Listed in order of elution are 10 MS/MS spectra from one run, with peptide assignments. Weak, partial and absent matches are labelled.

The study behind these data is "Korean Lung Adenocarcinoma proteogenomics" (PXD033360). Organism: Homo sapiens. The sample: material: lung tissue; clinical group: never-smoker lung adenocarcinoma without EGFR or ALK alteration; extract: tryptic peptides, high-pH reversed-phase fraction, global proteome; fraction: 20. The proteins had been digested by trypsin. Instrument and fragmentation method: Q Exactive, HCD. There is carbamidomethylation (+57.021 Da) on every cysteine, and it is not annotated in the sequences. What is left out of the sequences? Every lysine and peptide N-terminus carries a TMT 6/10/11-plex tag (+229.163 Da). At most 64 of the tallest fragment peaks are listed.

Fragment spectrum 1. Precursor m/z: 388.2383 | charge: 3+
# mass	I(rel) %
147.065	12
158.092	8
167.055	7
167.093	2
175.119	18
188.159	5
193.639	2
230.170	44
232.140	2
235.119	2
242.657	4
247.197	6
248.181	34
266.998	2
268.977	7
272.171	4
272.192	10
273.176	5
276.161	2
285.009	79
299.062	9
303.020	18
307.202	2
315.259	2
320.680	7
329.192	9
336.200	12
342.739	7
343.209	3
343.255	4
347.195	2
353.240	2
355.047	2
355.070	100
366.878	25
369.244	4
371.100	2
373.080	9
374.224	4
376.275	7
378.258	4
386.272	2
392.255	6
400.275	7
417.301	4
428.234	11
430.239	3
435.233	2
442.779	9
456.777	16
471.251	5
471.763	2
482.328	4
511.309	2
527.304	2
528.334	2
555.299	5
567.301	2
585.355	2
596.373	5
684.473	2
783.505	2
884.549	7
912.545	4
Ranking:
#1 RIPHSPAR - very likely, 90%
Matched peaks: intact tag at 230.170; y1 at 175.119; y1-17 at 158.092; b2-17 at 482.328; y3 at 343.209; y4 at 430.239; b1^2 at 193.639; y5 at 567.301; b1 at 386.272

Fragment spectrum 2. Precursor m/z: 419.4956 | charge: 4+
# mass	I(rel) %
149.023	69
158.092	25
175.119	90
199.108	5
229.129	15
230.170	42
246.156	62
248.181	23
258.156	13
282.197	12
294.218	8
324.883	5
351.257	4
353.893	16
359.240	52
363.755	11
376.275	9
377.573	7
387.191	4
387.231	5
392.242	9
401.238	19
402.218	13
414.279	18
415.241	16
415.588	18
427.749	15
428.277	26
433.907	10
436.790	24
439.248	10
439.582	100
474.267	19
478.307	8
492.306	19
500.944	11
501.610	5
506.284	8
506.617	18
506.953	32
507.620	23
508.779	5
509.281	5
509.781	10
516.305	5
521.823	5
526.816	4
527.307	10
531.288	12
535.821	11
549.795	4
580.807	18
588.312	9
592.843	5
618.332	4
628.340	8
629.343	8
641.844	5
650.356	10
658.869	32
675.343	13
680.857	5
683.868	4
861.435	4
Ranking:
#1 KREQSNDIAR - near certain, 99%
Matched peaks: b7^3 at 439.582; y1 at 175.119; y2 at 246.156; y3 at 359.240; intact tag at 230.170; b7^2 at 658.869; b3-17^2 at 428.277; y1-17 at 158.092; b3^2 at 436.790; y4 at 474.267; b6^3 at 401.238; b4-17^2 at 492.306; prec-17^4 at 415.241; y2-17 at 229.129; y6 at 675.343; b5-17^2 at 535.821; b2-17^2 at 363.755; b7-17^2 at 650.356; y5 at 588.312; b1^2 at 294.218; b6-17^2 at 592.843

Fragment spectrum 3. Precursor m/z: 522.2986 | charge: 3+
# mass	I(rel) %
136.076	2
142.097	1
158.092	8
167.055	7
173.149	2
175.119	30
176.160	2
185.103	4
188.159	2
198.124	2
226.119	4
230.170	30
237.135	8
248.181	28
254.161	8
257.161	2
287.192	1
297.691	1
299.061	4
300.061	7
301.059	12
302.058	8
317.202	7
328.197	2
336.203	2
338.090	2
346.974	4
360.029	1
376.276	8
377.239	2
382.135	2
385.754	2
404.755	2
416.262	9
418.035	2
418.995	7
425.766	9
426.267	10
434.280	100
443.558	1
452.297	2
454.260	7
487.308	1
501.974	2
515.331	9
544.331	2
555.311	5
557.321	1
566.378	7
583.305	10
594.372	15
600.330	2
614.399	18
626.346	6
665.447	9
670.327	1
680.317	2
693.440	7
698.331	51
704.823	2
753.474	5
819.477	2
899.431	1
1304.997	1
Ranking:
#1 SHEDPRVVAAVR - near certain, 99%
Matched peaks: y8^2 at 434.280; b4 at 698.331; intact tag at 230.170; y1 at 175.119; y6 at 614.399; int PRVVAA at 594.372; a2 at 426.267; b3 at 583.305; y5 at 515.331; y4 at 416.262; y8-17^2 at 425.766; int PR at 254.161; y1-17 at 158.092; b2 at 454.260; b1 at 317.202; y7-17 at 753.474; a3 at 555.311; y7-17^2 at 377.239; int HED at 382.135; b4-18 at 680.317; int PRVV at 452.297; y7^2 at 385.754; y3-17 at 328.197; y2-17 at 257.161

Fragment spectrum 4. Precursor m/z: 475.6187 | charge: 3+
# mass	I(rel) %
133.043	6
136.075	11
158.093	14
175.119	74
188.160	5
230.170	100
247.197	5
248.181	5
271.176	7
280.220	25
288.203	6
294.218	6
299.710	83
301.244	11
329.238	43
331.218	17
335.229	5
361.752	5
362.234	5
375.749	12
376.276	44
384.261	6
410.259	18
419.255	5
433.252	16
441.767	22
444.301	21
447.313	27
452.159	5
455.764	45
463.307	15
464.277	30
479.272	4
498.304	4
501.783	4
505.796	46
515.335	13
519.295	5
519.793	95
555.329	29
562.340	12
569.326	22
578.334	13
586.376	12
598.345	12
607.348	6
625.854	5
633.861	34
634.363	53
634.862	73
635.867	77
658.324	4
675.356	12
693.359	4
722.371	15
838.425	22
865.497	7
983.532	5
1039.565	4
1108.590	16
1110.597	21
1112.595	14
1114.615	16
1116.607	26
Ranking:
#1 KYCQVIR - near certain, 99%
Matched peaks: intact tag at 230.170; b4^2 at 519.793; y1 at 175.119; b3^2 at 455.764; y6 at 838.425; b5^2 at 569.326; y1-17 at 158.093; y4 at 515.335; b2^2 at 375.749; y5 at 675.356; imm Y at 136.075; y2-17 at 271.176; b1^2 at 294.218; y2 at 288.203; imm C(cam) at 133.043; int YCQ at 452.159; y4-17 at 498.304

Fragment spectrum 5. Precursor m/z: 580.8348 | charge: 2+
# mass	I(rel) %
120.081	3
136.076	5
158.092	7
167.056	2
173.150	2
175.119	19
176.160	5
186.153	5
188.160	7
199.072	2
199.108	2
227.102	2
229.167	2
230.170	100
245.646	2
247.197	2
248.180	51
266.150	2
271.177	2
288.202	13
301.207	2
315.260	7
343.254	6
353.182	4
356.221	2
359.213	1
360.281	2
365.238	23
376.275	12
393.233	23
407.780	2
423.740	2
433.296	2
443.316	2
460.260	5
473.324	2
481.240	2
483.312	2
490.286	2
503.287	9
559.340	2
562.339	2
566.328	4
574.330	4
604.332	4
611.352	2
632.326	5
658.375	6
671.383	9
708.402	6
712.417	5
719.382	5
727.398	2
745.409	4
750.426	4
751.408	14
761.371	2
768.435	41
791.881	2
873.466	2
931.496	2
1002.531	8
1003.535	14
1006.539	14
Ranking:
#1 YPPASQLR - near certain, 99%
Matched peaks: intact tag at 230.170; y7 at 768.435; b1 at 393.233; a1 at 365.238; y1 at 175.119; y7-17 at 751.408; y2 at 288.202; y6 at 671.383; y1-17 at 158.092; b4 at 658.375; imm Y at 136.076; b5 at 745.409; int PPAS at 353.182; y7-18 at 750.426; y5 at 574.330; y2-17 at 271.177; int PPA at 266.150; int PPASQ at 481.240; b6 at 873.466; a3 at 559.340; b5-18 at 727.398; b2 at 490.286

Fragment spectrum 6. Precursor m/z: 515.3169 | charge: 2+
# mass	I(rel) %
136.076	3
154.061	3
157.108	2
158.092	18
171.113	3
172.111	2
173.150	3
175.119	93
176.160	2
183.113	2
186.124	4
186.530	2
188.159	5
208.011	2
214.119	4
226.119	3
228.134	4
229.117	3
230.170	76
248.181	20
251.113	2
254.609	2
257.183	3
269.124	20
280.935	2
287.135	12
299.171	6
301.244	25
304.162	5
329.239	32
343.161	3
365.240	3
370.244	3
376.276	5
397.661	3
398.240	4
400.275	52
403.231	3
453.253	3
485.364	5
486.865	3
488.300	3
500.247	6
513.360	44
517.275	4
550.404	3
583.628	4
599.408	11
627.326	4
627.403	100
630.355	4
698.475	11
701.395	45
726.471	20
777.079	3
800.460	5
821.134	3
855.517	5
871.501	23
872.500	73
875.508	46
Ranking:
#1 VALNVER - near certain, 99%
Matched peaks: b4 at 627.403; y1 at 175.119; intact tag at 230.170; b2 at 400.275; y6 at 701.395; b3 at 513.360; b1 at 329.239; a1 at 301.244; b5 at 726.471; y1-17 at 158.092; y2-17 at 287.135; a5 at 698.475; a4 at 599.408; int ALN at 299.171; y4-17 at 500.247; y2 at 304.162; a3 at 485.364; b6 at 855.517; int LN at 228.134; int NV-28 at 186.124; int ALNV at 398.240; y5 at 630.355; y4 at 517.275; int NV at 214.119; y3 at 403.231; int NVE at 343.161; int VE at 229.117; y1-18 at 157.108

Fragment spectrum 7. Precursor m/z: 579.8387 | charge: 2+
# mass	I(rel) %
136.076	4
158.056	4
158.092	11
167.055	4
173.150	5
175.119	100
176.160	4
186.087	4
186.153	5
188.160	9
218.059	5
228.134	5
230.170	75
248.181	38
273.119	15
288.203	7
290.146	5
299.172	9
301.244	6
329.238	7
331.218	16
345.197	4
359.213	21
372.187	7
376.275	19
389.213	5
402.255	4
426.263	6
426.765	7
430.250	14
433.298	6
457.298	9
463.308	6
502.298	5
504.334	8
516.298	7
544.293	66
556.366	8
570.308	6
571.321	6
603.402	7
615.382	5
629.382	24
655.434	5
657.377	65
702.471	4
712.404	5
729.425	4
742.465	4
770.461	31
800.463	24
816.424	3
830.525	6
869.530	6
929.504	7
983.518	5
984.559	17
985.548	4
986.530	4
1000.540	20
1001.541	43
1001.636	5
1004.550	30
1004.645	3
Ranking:
#1 EANIIVDR - near certain, 99%
Matched peaks: y1 at 175.119; intact tag at 230.170; b3 at 544.293; b4 at 657.377; b5 at 770.461; y7 at 800.463; a4 at 629.382; b1 at 359.213; b7 at 984.559; a1 at 331.218; y2-17 at 273.119; b2 at 430.250; y1-17 at 158.092; int ANI at 299.172; a3 at 516.298; y3-17 at 372.187; b6 at 869.530; prec-17^2 at 571.321; y2 at 290.146; y4 at 502.298; y5 at 615.382; y6-17 at 712.404; int NI at 228.134; y3 at 389.213; a5 at 742.465; y6 at 729.425; a2 at 402.255; int AN at 186.087
Likely interfering peptide: VQVVAGK (2+), giving y1 at 376.275; y2 at 433.298; b2 at 457.298; y3 at 504.334; b3 at 556.366; y4 at 603.402; b4 at 655.434; y5 at 702.471; y6 at 830.525

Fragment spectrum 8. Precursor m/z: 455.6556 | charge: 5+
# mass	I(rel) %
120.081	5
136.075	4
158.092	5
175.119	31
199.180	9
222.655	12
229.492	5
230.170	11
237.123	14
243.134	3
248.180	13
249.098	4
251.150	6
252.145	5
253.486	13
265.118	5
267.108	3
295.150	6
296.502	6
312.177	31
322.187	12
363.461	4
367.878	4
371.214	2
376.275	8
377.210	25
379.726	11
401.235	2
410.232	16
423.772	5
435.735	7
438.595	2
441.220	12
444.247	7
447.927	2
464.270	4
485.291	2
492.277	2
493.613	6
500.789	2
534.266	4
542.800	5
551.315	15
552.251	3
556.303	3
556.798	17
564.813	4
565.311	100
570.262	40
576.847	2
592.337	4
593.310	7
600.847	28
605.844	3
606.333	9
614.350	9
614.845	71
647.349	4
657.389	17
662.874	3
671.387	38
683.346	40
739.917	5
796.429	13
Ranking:
#1 RTRDELEVIHLIEEHR - near certain, 99%
Matched peaks: b7^2 at 565.311; b8^2 at 614.845; y4 at 570.262; y5 at 683.346; b9^2 at 671.387; y1 at 175.119; y2 at 312.177; b7^3 at 377.210; b7-17^2 at 556.798; b8^3 at 410.232; b4^3 at 253.486; y6 at 796.429; y3 at 441.220; b4^2 at 379.726; intact tag at 230.170; b8-17^2 at 606.333; b5-17^2 at 435.735; b5^2 at 444.247; b10^3 at 493.613; b5^3 at 296.502; y2-17 at 295.150; int IH at 251.150; y1-17 at 158.092; b10^2 at 739.917; y9-17^2 at 564.813; int EH-18 at 249.098; b7-18^2 at 556.303; b8-18^2 at 605.844; int EH at 267.108; int EL at 243.134; b9-17^2 at 662.874; y4-18 at 552.251; b6^2 at 500.789; b9^3 at 447.927; b6-17^2 at 492.277; b4-17^2 at 371.214

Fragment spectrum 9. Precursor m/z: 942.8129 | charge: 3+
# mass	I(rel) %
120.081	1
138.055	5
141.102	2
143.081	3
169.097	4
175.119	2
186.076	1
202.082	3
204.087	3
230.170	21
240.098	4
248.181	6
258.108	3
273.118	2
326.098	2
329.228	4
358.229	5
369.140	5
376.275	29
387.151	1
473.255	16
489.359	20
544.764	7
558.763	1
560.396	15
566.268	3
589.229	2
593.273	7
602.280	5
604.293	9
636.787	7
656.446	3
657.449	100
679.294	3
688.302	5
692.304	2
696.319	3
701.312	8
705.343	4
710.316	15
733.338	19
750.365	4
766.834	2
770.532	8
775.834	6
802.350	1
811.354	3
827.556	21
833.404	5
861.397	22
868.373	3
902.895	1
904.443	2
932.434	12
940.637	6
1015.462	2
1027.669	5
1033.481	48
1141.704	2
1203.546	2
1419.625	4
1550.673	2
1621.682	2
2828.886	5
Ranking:
#1 QDMEQAM(+15.99)TSSEMANSLGLPALK - toss-up, 55%
#2 QDMEQAMTSSEM(+15.99)ANSLGLPALK - long shot, 35%
Matched peaks for the first candidate: y4 at 657.449; y1 at 376.275; b5 at 861.397; y6 at 827.556; intact tag at 230.170; y2 at 489.359; b4 at 733.338; b2 at 473.255; y3 at 560.396; b6 at 932.434; b3 at 604.293; y5 at 770.532; y7 at 940.637; b1 at 358.229; y8 at 1027.669; a5 at 833.404; a4 at 705.343; int PA at 169.097; y4^2 at 329.228; b11-64 at 1419.625; int EQ-18 at 240.098; int NS at 202.082; int EQ at 258.108; int ANS at 273.118; int PA-28 at 141.102; b9-64 at 1203.546; b12-64 at 1550.673; a6 at 904.443; y9 at 1141.704

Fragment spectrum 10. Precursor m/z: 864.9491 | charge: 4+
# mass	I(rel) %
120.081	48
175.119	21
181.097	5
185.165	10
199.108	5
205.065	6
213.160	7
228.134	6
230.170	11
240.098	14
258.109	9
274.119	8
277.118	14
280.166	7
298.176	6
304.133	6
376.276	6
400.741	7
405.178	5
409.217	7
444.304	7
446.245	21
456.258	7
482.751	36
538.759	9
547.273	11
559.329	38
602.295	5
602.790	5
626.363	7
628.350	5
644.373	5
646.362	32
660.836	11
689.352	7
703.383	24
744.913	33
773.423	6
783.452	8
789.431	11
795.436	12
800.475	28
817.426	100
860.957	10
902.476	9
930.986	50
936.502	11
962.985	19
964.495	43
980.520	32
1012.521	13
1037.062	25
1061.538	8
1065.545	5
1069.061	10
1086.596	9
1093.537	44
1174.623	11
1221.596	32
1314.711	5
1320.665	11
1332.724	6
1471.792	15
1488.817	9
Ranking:
#1 SELSGNFEQVIVGM(+15.99)MTPTVLYDVQELRR - very likely, 90%
#2 SELSGNFEQVIVGMM(+15.99)TPTVLYDVQELRR - long shot, 10%
Matched peaks for the first candidate: b6 at 817.426; y16-64^2 at 930.986; imm F at 120.081; b8 at 1093.537; b7 at 964.495; b3 at 559.329; y12^2 at 744.913; b9 at 1221.596; y17-64^2 at 980.520; b4 at 646.362; y6 at 800.475; y18-64^2 at 1037.062; b5 at 703.383; b2 at 446.245; y1 at 175.119; y16^2 at 962.985; y12-17 at 1471.792; int FE at 277.118; int EQ-18 at 240.098; y17^2 at 1012.521; y13^2 at 795.436; a7 at 936.502; b10 at 1320.665; intact tag at 230.170; y9-17 at 1174.623; a6 at 789.431; y18^2 at 1069.061; int VI-28 at 185.165; y14^2 at 860.957; y12 at 1488.817; int EQ at 258.109; y8-17 at 1061.538; y6-17 at 783.452; y3 at 444.304; int PTVLYD at 689.352; y6^2 at 400.741; int PTV-18 at 280.166; int VI at 213.160; int QV at 228.134; int GM(+15.99) at 205.065; int PTV at 298.176; int VGM(+15.99) at 304.133; b4-18 at 628.350; int TP-18 at 181.097; a8 at 1065.545; int TP at 199.108; int FEQ at 405.178